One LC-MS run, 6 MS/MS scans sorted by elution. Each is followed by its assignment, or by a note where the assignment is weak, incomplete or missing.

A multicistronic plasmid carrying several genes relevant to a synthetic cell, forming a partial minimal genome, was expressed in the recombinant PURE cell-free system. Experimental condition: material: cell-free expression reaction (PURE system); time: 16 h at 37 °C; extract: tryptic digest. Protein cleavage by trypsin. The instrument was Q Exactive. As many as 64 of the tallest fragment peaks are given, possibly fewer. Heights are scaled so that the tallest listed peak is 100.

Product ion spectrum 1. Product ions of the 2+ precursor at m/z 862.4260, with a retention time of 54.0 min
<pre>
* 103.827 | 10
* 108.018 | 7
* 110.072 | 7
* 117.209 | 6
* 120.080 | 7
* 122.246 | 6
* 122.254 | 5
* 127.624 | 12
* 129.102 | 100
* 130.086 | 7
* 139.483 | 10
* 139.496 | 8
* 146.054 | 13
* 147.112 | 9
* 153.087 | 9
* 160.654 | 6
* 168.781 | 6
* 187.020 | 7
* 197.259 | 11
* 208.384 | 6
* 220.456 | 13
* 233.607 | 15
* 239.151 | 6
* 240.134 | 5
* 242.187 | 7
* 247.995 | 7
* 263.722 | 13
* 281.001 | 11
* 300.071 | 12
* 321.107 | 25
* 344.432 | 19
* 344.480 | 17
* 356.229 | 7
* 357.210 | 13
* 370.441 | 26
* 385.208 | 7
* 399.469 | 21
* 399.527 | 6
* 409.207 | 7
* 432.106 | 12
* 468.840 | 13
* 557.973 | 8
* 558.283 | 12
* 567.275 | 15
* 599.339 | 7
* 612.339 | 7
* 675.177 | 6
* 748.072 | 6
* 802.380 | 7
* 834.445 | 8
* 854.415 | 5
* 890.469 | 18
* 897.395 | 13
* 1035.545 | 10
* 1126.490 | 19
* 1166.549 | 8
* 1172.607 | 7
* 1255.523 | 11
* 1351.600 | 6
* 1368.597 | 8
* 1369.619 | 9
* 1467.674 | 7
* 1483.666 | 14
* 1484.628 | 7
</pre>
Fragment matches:
802.380 y7
1166.549 y11
1368.597 y13 +SD
1467.674 y14 +V
356.229 b3 +KQV
558.283 b5 +SD
1035.545 b10
1172.607 b11 +H
1351.600 y13-NH3
239.151 b2-H2O
240.134 b2-NH3
110.072 Imm-H
120.080 Imm-F
Assignment: KQVSDGVAHIHASFNN
Probability: 85%
Molecular formula: C74H114N24O24; Precursor error: -3.7 ppm; Termini: one end was not made by the enzyme; Residues whose order the peaks leave open: K1-Q2, S4-D5, G6-H9, A12-N16

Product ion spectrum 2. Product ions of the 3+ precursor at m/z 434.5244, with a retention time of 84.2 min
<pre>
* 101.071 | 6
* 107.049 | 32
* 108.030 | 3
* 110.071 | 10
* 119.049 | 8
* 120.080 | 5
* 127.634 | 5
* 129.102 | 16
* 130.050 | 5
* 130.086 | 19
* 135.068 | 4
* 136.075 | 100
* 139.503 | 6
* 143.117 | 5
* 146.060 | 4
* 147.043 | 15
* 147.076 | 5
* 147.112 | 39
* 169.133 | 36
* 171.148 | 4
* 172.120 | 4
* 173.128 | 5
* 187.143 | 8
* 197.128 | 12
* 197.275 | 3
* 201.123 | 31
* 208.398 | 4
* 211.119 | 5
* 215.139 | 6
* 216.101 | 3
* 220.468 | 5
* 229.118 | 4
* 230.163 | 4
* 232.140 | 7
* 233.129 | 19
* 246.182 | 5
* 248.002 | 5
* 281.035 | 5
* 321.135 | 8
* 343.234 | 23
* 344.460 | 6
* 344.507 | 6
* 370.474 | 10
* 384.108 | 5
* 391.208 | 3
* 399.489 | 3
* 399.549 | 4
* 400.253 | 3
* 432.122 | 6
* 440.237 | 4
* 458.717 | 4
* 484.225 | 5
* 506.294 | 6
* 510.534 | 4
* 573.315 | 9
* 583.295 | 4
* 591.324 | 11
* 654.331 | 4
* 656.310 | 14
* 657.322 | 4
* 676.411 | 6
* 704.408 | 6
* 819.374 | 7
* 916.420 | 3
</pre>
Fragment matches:
147.112 y1 +K
246.182 y2 +V
343.234 y3 +P
172.120 y3++
506.294 y4 +Y
129.102 y1-H2O
130.086 y1-NH3
101.071 Imm-Q
136.075 Imm-Y
Assignment: DLQSIADYPVK with an iron(III) ion in place of three protons (+52.911 Da); the site is not settled
Probability: 40%

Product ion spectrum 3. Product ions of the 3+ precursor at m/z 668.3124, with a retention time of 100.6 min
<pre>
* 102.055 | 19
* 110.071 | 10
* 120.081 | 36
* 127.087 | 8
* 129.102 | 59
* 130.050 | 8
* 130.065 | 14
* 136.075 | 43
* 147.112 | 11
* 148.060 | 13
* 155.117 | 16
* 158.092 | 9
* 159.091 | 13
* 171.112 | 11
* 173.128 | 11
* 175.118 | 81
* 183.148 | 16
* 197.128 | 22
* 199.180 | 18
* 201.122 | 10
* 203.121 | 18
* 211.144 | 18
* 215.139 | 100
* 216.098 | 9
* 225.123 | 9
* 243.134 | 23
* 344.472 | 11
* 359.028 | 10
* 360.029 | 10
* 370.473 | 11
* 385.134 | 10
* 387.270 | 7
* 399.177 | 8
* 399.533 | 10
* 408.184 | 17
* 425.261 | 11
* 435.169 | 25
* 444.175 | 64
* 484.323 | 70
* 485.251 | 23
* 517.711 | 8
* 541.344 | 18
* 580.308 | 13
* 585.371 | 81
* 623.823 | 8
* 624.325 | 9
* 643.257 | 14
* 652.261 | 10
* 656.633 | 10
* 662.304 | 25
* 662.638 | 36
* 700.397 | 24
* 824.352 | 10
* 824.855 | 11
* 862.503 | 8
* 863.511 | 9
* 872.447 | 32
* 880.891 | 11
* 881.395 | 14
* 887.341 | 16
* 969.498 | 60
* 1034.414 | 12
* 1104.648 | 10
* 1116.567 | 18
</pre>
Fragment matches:
175.118 y1 +R
387.270 y3 +IV
484.323 y4 +P
585.371 y5 +T
700.397 y6 +D
872.447 y8 +GD
969.498 y9 +P
485.251 y9++
1116.567 y10 +F
824.352 y14++
880.891 y15++ +L
243.134 b2 +EL
887.341 b7
1034.414 b8 +F
158.092 y1-NH3
225.123 b2-H2O
102.055 a1
215.139 a2
662.304 prec-H2O+++
662.638 prec-NH3+++
173.128 int(LS-CO)
183.148 int(PI-CO)
201.122 int(LS)
211.144 int(PI)
216.098 int(SQ)
385.134 int(PGDD)
120.081 Imm-F
136.075 Imm-Y
824.855 y14++ M+1
881.395 y15++ M+1
Assignment: ELLSQYDFPGDDTPIVR, carrying a potassium ion in place of a proton (+37.956 Da) at an undetermined site
Probability: 90%

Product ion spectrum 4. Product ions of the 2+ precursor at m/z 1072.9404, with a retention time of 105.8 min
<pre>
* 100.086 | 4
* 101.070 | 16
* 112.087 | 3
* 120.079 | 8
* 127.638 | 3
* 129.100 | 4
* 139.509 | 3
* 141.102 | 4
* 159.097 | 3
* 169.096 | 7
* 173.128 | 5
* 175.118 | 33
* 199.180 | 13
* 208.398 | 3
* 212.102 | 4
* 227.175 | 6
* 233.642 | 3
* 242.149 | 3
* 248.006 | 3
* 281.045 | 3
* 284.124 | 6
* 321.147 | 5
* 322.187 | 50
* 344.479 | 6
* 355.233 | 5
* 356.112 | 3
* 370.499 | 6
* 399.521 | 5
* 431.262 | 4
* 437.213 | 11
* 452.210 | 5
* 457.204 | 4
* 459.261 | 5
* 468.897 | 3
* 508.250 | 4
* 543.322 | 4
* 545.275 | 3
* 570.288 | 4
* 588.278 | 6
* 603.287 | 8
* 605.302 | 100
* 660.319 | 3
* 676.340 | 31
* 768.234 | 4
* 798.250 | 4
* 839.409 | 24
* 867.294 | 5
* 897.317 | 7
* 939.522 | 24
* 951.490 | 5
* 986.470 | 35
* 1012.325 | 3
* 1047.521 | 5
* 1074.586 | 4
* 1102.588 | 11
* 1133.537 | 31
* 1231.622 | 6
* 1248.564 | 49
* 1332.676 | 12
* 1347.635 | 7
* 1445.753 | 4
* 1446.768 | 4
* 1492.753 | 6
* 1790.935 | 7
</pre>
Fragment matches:
175.118 y1 +R
322.187 y2 +F
437.213 y3 +D
508.250 y4 +A
605.302 y5 +P
676.340 y6 +A
839.409 y7 +Y
986.470 y8 +F
1133.537 y9 +F
1248.564 y10 +D
1347.635 y11 +V
798.250 b7
897.317 b8 +V
588.278 y5-NH3
173.128 a2
141.102 int(AP-CO)
169.096 int(AP)
284.124 int(PAD)
101.070 Imm-Q
112.087 Imm-R-NH3
120.079 Imm-F
Assignment: ISQSVDDVDFFYAPADFR + an iron(III) ion in place of three protons (+52.911 Da) (site open)
Probability: 90%

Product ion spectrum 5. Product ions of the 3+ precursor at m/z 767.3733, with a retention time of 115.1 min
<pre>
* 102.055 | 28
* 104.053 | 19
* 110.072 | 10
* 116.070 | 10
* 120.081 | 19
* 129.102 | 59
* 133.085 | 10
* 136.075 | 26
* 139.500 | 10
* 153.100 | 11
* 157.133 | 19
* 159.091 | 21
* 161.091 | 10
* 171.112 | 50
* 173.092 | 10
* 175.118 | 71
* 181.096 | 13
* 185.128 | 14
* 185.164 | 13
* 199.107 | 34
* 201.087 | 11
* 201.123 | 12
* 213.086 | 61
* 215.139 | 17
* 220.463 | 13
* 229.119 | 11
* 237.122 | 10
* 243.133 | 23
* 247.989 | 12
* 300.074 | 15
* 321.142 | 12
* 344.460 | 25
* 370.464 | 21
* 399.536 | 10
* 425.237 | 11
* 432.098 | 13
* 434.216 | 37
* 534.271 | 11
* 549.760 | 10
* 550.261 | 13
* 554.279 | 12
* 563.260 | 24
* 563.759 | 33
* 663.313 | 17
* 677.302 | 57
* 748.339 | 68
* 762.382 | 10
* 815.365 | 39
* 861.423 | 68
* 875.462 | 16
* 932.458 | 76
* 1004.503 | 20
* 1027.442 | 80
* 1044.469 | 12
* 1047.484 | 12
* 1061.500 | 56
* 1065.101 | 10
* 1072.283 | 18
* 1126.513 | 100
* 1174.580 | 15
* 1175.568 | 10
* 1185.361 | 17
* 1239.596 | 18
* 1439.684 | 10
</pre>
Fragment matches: nothing assigned
Assignment: no peptide assigned

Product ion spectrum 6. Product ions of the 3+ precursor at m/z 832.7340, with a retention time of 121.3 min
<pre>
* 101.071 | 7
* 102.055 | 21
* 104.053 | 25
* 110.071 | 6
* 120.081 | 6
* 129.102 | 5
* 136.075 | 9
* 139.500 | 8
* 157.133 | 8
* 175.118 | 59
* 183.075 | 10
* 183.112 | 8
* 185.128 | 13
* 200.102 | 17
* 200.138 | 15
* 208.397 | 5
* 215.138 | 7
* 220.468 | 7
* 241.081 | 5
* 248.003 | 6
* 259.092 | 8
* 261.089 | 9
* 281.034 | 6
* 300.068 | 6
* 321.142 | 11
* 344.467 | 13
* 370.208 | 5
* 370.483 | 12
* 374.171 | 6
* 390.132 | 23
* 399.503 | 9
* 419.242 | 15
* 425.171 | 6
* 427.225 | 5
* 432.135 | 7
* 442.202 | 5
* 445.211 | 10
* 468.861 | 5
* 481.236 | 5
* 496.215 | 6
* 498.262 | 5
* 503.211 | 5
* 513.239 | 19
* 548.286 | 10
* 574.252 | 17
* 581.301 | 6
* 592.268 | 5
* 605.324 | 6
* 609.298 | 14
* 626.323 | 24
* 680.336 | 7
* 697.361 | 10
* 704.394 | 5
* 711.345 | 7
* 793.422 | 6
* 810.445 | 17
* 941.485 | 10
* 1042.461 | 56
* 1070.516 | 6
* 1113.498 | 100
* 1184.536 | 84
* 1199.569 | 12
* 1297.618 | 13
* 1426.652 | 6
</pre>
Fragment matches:
175.118 y1 +R
419.242 y3 +MI
548.286 y4 +E
711.345 y5 +Y
1042.461 y8 +N(-17.03)FS
1113.498 y9 +A
1184.536 y10 +A
1297.618 y11 +I
1426.652 y12 +E
200.102 b2 +AQ
442.202 b4 +QN
513.239 b5 +A
626.323 b6 +I
697.361 b7 +A
810.445 b8 +L
941.485 b9 +M
1070.516 b10 +E
1199.569 b11 +E
183.075 b2-NH3
425.171 b4-NH3
496.215 b5-NH3
609.298 b6-NH3
680.336 b7-NH3
793.422 b8-NH3
157.133 int(AI-CO)
185.128 int(AI)
241.081 int(EE-H2O)
259.092 int(EE)
261.089 int(ME)
370.208 int(NAIA)
374.171 int(LME)
390.132 int(MEE)
427.225 int(QNAI)
445.211 int(ALME)
503.211 int(LMEE)
101.071 Imm-Q
102.055 Imm-E
104.053 Imm-M
120.081 Imm-F
136.075 Imm-Y
Assignment: AQQNAIALMEEIAAN(-17.03)FSYEMIR
Probability: 70%